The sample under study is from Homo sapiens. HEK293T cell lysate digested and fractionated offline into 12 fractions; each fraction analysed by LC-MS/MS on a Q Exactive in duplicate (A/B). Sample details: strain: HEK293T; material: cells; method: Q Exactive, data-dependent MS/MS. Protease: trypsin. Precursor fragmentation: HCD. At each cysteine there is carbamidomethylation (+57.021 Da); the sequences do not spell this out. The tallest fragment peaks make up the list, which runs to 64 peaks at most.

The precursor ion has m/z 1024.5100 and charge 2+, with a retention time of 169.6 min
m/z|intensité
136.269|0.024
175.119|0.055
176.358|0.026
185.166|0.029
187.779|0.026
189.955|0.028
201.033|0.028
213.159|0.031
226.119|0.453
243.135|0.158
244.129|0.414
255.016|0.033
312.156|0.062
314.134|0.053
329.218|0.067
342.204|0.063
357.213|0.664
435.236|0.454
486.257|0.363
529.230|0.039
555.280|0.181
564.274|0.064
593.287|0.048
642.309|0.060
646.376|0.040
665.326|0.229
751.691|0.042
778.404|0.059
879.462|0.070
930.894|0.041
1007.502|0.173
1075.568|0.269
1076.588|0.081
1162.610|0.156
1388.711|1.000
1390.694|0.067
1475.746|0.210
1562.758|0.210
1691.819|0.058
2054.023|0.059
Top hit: [+43.0058]-TVIESSPESPVTITEPYR (prob. 0.99)
Modified residues: carbamylation on the N-terminus
Cleavages seen: 13 of 17
From protein: Gem-associated protein 5 (GEMIN5, Q8TEQ6)
Location: 616-633
Measured neutral mass: 2047.005 Da
Order taken from the database: T1-V2, P7-E8, P10-V11, P16-Y17
Annotated peaks: y1 at 175.119; VI-CO internal at 185.166; VI internal at 213.159; b2-H2O at 226.119; IE internal at 243.135; b2 at 244.129; SPE internal at 314.134; a3 at 329.218; VIE internal at 342.204; b3 at 357.213; y3 at 435.236; b4 at 486.257; b5-H2O at 555.280; y4 at 564.274; b6-H2O at 642.309; y5 at 665.326; y6 at 778.404; y7 at 879.462; y9 at 1075.568; y10 at 1162.610; y12 at 1388.711; y13 at 1475.746; y14 at 1562.758; y15 at 1691.819